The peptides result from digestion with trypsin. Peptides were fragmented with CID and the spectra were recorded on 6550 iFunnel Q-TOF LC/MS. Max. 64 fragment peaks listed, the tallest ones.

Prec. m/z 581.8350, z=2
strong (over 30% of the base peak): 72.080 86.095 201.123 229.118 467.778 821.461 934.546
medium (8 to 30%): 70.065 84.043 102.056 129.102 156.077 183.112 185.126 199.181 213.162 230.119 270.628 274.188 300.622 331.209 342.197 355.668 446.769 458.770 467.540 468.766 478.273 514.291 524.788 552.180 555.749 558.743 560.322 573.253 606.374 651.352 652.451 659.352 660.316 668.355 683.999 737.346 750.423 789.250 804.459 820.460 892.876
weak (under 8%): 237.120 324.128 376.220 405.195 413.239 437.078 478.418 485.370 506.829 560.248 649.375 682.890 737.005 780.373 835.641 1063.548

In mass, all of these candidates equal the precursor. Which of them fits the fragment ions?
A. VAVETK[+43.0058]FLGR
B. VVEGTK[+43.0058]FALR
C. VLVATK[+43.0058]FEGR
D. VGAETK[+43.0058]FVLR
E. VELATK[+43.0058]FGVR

E fits best.

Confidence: strong, 85%
Ion assignments: 229.118 = b2, 86.095 = imm L/I, 72.080 = imm V, 201.123 = a2, 821.461 = y7, 934.546 = y8, 467.778 = y8++, 750.423 = y6, 478.273 = y4, 342.197 = b3, 274.188 = y2, 102.056 = imm E, 458.770 = y8-H2O++, 331.209 = y3, 84.043 = imm E-H2O, 514.291 = b5, 185.126 = internal LA, 668.355 = b6-NH3, 413.239 = b4, 649.375 = y5